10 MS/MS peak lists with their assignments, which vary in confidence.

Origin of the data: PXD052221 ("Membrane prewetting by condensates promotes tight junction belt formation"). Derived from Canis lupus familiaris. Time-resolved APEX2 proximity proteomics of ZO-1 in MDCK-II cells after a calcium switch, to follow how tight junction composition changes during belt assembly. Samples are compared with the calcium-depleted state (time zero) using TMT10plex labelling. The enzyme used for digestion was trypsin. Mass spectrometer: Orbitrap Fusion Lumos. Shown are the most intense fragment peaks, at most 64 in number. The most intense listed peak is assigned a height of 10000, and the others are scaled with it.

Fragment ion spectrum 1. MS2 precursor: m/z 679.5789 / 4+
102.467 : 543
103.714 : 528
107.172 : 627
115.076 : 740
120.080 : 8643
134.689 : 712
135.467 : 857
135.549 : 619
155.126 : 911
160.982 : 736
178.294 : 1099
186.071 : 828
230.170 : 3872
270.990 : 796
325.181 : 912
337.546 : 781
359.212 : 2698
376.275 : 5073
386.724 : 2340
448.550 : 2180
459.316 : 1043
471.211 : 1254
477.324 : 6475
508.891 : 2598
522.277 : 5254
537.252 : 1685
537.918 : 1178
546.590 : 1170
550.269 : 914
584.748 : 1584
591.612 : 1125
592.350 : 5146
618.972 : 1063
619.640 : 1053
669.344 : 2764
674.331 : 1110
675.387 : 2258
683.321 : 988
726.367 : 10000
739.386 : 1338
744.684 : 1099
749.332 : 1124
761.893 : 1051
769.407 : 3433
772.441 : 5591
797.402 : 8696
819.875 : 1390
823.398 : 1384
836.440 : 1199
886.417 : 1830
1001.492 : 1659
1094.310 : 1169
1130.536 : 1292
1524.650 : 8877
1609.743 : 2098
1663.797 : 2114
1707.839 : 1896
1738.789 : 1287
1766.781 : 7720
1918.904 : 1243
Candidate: (tmt)-EYFGAFGEIENIELPM(ox)DTK(tmt) + a calcium ion in place of two protons (+37.947 Da) (site open) 0.90
Source protein: Heterogeneous nuclear ribonucleoprotein D-like (HNRNPDL, A0A8C0NIB3)
Location: 361-379
Precursor neutral mass: 2714.286 Da
Interpreted peaks: 726.367 is b4; 1524.650 is b11; 797.402 is b5; 120.080 is F immonium; 1766.781 is b13; 477.324 is y2; 772.441 is y5-CH4SO; 522.277 is b2; 592.350 is y3; 376.275 is y1; 230.170 is intact tag; 769.407 is a5; 669.344 is b3; 359.212 is b1; 675.387 is y4-CH4SO; 1707.839 is y13-CH4SO; 886.417 is y13++; 1001.492 is b7; 739.386 is y4; 1738.789 is a13; 1918.904 is y14; 836.440 is y5; 459.316 is y2-H2O

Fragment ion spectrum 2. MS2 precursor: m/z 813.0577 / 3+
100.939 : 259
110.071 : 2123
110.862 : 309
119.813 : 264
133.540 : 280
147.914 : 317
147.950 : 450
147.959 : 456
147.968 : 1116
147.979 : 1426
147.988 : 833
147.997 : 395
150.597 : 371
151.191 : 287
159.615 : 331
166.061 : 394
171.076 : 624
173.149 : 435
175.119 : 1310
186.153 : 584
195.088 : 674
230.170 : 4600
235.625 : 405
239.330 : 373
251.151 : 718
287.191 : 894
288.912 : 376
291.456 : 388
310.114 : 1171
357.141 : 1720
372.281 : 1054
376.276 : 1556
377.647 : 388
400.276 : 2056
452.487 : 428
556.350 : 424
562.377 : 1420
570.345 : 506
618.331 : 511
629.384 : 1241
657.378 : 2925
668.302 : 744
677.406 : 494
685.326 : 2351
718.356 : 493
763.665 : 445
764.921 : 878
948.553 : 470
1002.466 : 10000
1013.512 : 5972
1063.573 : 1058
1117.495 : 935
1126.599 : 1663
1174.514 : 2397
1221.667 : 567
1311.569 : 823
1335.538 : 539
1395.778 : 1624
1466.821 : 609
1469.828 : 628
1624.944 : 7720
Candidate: (tmt)-GLP(ox)GSP(ox)GADIHGDP(ox)GFP(ox)GPAGDR 0.70
Precursor neutral mass: 2436.151 Da
Interpreted peaks: 1002.466 is y10; 1013.512 is b9; 230.170 is intact tag; 657.378 is b5; 1174.514 is y12; 685.326 is y7; 110.071 is H immonium; 400.276 is b2; 357.141 is int P(ox)GAD; 1126.599 is b10; 175.119 is y1; 629.384 is a5; 310.114 is int HGD; 372.281 is a2; 1117.495 is y11; 287.191 is b1; 1311.569 is y13; 668.302 is y7-NH3; 251.151 is int IH; 195.088 is int HG; 171.076 is int P(ox)G; 570.345 is b4; 718.356 is b13++

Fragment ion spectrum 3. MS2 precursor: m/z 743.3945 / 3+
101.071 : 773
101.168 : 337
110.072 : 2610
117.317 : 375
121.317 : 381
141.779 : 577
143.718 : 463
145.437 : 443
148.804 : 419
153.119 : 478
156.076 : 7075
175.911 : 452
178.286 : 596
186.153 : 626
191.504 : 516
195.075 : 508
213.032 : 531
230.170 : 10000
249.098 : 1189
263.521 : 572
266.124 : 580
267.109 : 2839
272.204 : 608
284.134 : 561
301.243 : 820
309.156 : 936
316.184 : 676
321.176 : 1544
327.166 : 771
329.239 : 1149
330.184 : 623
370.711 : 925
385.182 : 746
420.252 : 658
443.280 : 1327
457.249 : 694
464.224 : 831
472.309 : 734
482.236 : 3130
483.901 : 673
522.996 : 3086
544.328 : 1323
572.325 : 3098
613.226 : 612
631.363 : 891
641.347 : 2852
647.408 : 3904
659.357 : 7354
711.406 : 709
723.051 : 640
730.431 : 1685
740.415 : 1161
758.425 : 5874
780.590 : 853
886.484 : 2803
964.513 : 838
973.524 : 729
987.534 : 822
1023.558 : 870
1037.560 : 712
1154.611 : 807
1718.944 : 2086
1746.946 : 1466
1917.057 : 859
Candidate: (tmt)-VNESVQTSSNNK(tmt)PTQH 0.99
Error: +0.8 ppm
Matched intensity: 72%
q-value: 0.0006
Precursor neutral mass: 2227.162 Da
Interpreted peaks: 230.170 is intact tag; 659.357 is b4; 156.076 is y1; 758.425 is b5; 482.236 is y4; 572.325 is b3; 641.347 is b4-H2O; 267.109 is y2-NH3; 886.484 is b6; 110.072 is H immonium; 1718.944 is a12; 730.431 is a5; 1746.946 is b12; 443.280 is b2; 544.328 is a3; 740.415 is b5-H2O; 329.239 is b1; 309.156 is int PTQ-H2O; 631.363 is a4; 964.513 is b14-NH3++; 464.224 is y4-H2O; 987.534 is b7; 301.243 is a1; 1154.611 is y8; 101.071 is Q immonium; 327.166 is int PTQ; 385.182 is y3; 472.309 is int NK(tmt); 420.252 is y5++; 266.124 is y2-H2O; 284.134 is y2

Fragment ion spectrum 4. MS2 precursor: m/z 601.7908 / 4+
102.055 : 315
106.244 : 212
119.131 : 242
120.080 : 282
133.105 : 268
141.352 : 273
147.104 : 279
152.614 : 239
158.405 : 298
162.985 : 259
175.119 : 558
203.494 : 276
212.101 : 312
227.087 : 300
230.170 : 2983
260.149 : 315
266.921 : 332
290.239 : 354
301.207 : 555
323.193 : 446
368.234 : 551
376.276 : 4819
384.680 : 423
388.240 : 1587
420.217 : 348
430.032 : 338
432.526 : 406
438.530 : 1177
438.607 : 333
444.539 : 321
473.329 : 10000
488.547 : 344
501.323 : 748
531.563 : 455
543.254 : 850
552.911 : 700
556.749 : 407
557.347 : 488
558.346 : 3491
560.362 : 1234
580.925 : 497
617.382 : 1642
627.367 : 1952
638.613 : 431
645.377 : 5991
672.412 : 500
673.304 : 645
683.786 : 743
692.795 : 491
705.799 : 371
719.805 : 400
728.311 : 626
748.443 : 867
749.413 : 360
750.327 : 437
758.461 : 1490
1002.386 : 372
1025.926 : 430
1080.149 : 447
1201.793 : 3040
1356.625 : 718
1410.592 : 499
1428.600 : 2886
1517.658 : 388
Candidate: (tmt)-ASLGSLEGDTDDVETSSPK(tmt), carrying a calcium ion in place of two protons (+37.947 Da) at an undetermined site 0.90
Source protein: AHNAK nucleoprotein (AHNAK, A0A8C0MJ24)
Location: 5998-6016
Precursor neutral mass: 2403.134 Da
Interpreted peaks: 473.329 is y2; 645.377 is b5; 376.276 is y1; 558.346 is b4; 230.170 is intact tag; 1428.600 is b12; 627.367 is b5-H2O; 617.382 is a5; 388.240 is b2; 758.461 is b6; 560.362 is y3; 748.443 is y5; 501.323 is b3; 673.304 is y10++; 301.207 is b1; 1410.592 is b12-H2O; 750.327 is y12-H2O++; 1517.658 is y12; 102.055 is E immonium

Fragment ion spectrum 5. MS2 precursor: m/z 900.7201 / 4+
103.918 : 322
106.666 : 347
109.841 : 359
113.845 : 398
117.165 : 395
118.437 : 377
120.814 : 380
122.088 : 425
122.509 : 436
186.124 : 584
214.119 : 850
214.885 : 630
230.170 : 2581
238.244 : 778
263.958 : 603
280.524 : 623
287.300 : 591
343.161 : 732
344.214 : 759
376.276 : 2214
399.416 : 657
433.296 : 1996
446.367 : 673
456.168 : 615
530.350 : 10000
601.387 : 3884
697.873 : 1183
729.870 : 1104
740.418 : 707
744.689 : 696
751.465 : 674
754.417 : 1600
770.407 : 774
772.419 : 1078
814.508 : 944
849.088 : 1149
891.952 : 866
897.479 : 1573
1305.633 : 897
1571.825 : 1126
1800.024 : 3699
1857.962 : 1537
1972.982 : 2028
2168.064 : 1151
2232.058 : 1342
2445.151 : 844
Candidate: (tmt)-NHK(tmt)EEM(ox)SQLTGQN(deam)SGDVNVEINVAPGK(tmt) 0.55; or (tmt)-NH(ox)K(tmt)EEMSQLTGQN(deam)SGDVNVEINVAPGK(tmt) 0.20; or (tmt)-NHK(tmt)EEM(ox)SQLTGQ(deam)NSGDVNVEINVAPGK(tmt) 0.10; or (tmt)-NHK(tmt)EEM(ox)SQLTGQNSGDVN(deam)VEINVAPGK(tmt) 0.05
Localization is not certain.
Source protein: Keratin, type I cytoskeletal 9 (KRT9, P35527)
Location: 291-317
Precursor neutral mass: 3598.851 Da
Interpreted peaks (first sequence): 530.350 is y3; 601.387 is y4; 230.170 is intact tag; 376.276 is y1; 1972.982 is b13; 433.296 is y2; 1857.962 is b12; 2232.058 is b16; 2168.064 is b16-CH4SO; 1571.825 is b9; 729.870 is b8++; 814.508 is y6; 214.119 is int VN; 2445.151 is b18; 344.214 is b1; 343.161 is int NVE; 744.689 is b16+++; 186.124 is int VN-CO

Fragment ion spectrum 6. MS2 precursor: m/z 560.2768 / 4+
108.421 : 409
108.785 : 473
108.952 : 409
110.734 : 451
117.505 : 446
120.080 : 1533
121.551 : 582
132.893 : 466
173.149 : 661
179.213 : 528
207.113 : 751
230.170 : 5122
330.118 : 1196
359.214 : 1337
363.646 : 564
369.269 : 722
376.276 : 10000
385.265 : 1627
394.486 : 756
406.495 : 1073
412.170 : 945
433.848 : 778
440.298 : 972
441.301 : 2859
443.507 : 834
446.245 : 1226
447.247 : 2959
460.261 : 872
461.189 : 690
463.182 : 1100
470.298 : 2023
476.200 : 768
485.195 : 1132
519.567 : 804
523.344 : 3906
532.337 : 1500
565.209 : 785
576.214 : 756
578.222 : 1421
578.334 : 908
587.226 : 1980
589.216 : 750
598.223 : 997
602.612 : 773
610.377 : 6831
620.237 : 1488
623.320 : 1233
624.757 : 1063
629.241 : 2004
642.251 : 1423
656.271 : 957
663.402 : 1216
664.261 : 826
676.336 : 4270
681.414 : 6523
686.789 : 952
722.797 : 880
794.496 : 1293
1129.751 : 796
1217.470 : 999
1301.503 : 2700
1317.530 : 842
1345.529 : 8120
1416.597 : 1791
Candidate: (tmt)-ETTDTDTADQVIASFK(tmt) + a calcium ion in place of two protons (+37.947 Da) (site open) 0.90
Source protein: Actinin alpha 4 (ACTN4, A0A8C0N6D7)
Location: 833-848
Precursor neutral mass: 2237.078 Da
Interpreted peaks: 376.276 is y1; 1345.529 is b10; 610.377 is y3; 681.414 is y4; 230.170 is intact tag; 676.336 is b4; 523.344 is y2; 120.080 is F immonium; 359.214 is b1; 794.496 is y5; 623.320 is y9++; 663.402 is y4-H2O; 1217.470 is b9; 460.261 is b2; 1317.530 is a10

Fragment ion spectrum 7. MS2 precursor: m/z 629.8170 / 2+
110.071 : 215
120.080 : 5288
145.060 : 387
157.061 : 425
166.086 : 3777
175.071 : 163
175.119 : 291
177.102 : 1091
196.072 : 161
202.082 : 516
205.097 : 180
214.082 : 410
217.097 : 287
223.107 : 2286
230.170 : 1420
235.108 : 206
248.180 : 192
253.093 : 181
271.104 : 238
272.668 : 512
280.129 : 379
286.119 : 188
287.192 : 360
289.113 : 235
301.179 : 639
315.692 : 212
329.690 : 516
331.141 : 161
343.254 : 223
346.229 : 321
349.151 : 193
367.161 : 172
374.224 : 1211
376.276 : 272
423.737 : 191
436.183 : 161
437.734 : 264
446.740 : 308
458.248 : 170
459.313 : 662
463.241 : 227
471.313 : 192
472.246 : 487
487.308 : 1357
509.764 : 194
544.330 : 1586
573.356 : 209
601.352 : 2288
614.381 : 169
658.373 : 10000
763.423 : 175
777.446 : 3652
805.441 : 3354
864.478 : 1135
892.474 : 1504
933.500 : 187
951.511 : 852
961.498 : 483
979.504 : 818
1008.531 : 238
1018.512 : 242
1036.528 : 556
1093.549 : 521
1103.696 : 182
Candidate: (tmt)-GSIGGGFSSGGF 0.50; or (tmt)-GSLGGGFSSGGF 0.50
I/L variants: identical fragment masses.
Precursor neutral mass: 1257.619 Da
Interpreted peaks (first sequence): 658.373 is b6; 120.080 is F immonium; 166.086 is y1; 777.446 is a7; 805.441 is b7; 601.352 is b5; 223.107 is y2; 544.330 is b4; 892.474 is b8; 230.170 is intact tag; 487.308 is b3; 374.224 is b2; 864.478 is a8; 951.511 is a9; 979.504 is b9; 459.313 is a3; 1036.528 is b10; 1093.549 is b11; 202.082 is int SGG; 961.498 is b9-H2O; 157.061 is int SS-H2O; 145.060 is int SG; 280.129 is y3; 287.192 is b1; 346.229 is a2; 217.097 is int FS-H2O; 1018.512 is b10-H2O; 1008.531 is a10; 289.113 is int SSGG; 573.356 is a5; 235.108 is int FS; 349.151 is y4-H2O; 205.097 is y2-H2O; 367.161 is y4; 175.071 is int SS; 436.183 is y5-H2O

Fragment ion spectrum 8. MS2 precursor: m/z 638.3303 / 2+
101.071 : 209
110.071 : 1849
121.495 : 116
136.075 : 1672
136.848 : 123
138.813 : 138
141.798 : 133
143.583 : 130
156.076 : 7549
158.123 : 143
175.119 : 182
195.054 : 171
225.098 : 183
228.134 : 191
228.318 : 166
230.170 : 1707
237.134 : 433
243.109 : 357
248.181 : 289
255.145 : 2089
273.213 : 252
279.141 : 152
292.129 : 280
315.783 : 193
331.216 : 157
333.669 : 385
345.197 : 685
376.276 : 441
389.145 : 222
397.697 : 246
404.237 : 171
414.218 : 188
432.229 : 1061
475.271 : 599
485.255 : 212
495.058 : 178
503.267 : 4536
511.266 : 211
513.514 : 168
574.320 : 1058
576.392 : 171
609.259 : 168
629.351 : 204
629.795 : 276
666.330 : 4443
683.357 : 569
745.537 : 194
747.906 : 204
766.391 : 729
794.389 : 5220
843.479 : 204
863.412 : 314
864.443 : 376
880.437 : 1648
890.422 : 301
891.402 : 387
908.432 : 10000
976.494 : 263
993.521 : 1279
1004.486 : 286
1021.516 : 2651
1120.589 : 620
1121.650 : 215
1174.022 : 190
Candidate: (tmt)-DSAYQNIVH 0.99
Error: +0.2 ppm
Matched intensity: 85%
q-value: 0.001
Source protein: Emerin (EMD, A0A8P0TKG1)
Location: 277-285
Precursor neutral mass: 1274.646 Da
Interpreted peaks: 908.432 is b6; 156.076 is y1; 794.389 is b5; 503.267 is b3; 666.330 is b4; 1021.516 is b7; 255.145 is y2; 110.071 is H immonium; 230.170 is intact tag; 136.075 is Y immonium; 880.437 is a6; 993.521 is a7; 432.229 is b2; 766.391 is a5; 345.197 is b1; 1120.589 is b8; 475.271 is a3; 237.134 is y2-H2O; 891.402 is b6-NH3; 243.109 is int QN; 890.422 is b6-H2O; 1004.486 is b7-NH3; 292.129 is int YQ; 485.255 is b3-H2O; 101.071 is Q immonium; 228.134 is int NI; 414.218 is b2-H2O; 404.237 is a2

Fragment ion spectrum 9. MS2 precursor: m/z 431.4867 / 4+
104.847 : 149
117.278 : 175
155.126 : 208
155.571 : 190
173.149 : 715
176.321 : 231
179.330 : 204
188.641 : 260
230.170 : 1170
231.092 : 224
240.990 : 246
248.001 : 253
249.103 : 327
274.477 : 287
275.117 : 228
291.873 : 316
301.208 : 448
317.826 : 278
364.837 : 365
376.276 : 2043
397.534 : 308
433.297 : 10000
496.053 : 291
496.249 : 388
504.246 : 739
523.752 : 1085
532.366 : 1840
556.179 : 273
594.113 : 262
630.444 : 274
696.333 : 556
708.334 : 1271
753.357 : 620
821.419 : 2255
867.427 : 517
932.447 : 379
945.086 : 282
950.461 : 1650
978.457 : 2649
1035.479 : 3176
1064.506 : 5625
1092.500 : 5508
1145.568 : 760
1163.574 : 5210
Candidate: (tmt)-AWGPGLEGGVVGK(tmt) with a calcium ion in place of two protons (+37.947 Da) (unlocalised) 0.90
Precursor neutral mass: 1721.918 Da
Interpreted peaks: 433.297 is y2; 1064.506 is a9; 1092.500 is b9; 1035.479 is b8; 978.457 is b7; 376.276 is y1; 532.366 is y3; 950.461 is a7; 230.170 is intact tag; 301.208 is b1; 188.641 is y1++

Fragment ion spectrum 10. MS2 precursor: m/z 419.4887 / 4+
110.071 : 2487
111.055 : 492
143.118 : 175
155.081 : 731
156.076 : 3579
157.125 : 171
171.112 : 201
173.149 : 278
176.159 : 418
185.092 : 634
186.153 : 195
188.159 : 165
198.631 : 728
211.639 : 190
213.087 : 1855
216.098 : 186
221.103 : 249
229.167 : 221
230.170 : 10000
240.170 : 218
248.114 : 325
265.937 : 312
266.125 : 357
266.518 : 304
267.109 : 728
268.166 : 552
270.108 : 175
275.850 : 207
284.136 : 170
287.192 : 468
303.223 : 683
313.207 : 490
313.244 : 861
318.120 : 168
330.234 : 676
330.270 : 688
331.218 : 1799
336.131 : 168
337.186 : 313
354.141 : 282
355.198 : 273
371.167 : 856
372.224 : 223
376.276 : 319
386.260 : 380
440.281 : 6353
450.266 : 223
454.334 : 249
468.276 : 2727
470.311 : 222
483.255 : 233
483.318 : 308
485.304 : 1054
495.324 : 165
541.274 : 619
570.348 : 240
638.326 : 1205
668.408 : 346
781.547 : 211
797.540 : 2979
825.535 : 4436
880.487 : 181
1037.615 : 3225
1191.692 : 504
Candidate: (tmt)-THK(tmt)PDPGLSQH 0.99
Error: +0.1 ppm
Matched intensity: 81%
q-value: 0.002
Precursor neutral mass: 1673.926 Da
Interpreted peaks: 230.170 is intact tag; 440.281 is a2; 825.535 is b3; 156.076 is y1; 1037.615 is b5; 797.540 is a3; 468.276 is b2; 110.071 is H immonium; 213.087 is int PD; 331.218 is b1; 638.326 is y6; 371.167 is y3; 155.081 is int PG; 267.109 is y2-NH3; 303.223 is a1; 185.092 is int PD-CO; 541.274 is y5; 268.166 is int PGL; 1191.692 is b7; 266.125 is y2-H2O; 354.141 is y3-NH3; 355.198 is int PGLS; 570.348 is int K(tmt)PD; 483.255 is int PGLSQ; 450.266 is b2-H2O; 275.850 is b3+++; 171.112 is int GL; 216.098 is int SQ; 270.108 is int DPG; 143.118 is int GL-CO; 284.136 is y2; 495.324 is int HK(tmt)